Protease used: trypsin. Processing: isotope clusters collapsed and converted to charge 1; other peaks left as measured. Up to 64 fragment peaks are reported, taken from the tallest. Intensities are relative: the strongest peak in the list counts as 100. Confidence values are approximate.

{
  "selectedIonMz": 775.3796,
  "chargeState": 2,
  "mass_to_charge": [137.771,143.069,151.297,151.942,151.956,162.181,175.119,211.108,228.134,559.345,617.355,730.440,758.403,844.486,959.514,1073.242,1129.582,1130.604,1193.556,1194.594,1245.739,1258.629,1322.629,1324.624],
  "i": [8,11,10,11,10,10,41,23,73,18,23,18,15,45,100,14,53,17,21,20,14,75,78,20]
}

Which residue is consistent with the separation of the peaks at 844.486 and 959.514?
The gap comes to 115.028. The residue that fits is aspartate (D), residue mass 115.027.

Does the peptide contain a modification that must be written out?
Yes. The peptide carries the following: oxidation on M5.

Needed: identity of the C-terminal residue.
R = arginine.

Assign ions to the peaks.
175.12 (y1); 211.11 (b2-NH3); 228.13 (b2); 617.36 (y5); 730.44 (y6); 844.49 (y7); 959.51 (y8); 1129.58 (y10-CH4SO); 1258.63 (y11-CH4SO); 1322.63 (y11)

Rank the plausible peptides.
VQESM(+15.99)DNIETVIR
ID confidence: secure